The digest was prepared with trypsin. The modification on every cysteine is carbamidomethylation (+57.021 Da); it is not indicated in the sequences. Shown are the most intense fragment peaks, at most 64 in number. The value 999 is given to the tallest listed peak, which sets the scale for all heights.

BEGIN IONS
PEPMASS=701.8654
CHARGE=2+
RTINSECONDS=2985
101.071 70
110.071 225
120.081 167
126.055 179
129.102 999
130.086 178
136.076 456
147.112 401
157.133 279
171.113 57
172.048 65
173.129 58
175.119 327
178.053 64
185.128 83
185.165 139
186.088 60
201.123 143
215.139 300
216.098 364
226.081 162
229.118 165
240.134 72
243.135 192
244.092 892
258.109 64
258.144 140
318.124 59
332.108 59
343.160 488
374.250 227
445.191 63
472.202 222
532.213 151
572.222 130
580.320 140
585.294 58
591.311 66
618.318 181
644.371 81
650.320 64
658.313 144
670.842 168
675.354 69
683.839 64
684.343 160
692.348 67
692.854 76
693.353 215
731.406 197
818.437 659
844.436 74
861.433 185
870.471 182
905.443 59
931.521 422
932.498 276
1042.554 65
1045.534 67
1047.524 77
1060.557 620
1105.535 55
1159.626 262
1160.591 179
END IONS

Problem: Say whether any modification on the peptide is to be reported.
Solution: No modification to report.

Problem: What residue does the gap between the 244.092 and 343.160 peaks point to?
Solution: The spacing of 99.068 matches valine (V), whose residue mass is 99.068.

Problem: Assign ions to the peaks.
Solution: y1-H2O (129.10), y1-NH3 (130.09), y1 (147.11), LS-CO internal (173.13), LS internal (201.12), EL-CO internal (215.14), a2 (216.10), b2-H2O (226.08), EV internal (229.12), EL internal (243.14), b2 (244.09), b3 (343.16), y3 (374.25), SLED internal (445.19), b4 (472.20), y10++ (580.32), b5 (585.29), y5 (618.32), precursor-H2O++ (692.85), precursor-NH3++ (693.35), y6 (731.41), y7 (818.44), y8 (931.52), y9-H2O (1042.55), y9 (1060.56), y10 (1159.63)

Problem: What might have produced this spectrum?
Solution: NEVELSLEDARK (confidence 99%)

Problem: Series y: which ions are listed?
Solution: y1, y3, y5, y6, y7, y8, y9 and y10.

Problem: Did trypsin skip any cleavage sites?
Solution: The enzyme failed to cut after R11, giving a count of 1.

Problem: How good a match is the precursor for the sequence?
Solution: A theoretical m/z of 701.8623 puts the error at +4.5 ppm.